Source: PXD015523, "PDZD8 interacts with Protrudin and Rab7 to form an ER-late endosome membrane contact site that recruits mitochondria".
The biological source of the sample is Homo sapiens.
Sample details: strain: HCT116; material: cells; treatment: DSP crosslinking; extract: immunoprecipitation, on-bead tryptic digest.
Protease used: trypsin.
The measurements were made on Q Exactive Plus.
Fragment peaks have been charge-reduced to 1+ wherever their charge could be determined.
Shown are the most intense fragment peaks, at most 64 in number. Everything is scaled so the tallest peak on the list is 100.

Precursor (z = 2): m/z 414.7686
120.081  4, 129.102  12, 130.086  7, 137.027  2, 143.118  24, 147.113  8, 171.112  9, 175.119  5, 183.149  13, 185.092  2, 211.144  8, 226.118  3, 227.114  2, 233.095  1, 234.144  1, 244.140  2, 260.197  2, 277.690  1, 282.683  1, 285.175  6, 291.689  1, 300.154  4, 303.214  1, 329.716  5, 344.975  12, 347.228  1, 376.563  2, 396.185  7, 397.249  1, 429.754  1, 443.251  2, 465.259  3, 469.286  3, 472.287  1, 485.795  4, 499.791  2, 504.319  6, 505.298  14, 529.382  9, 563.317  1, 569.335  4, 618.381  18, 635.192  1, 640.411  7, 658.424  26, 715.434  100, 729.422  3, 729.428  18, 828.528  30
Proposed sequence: IGELRIK
Probability correct: 45%
Alternatives: LGELRLK 45%
Annotation (best match): {"y1-H2O": 129.102, "y1-NH3": 130.086, "a2": 143.118, "y1": 147.113, "b2": 171.112, "y2": 260.197, "b5^2": 285.175, "b3": 300.154, "y5^2": 329.716, "y4": 529.382, "b5": 569.335, "y5-H2O": 640.411, "y5": 658.424, "prec": 828.528}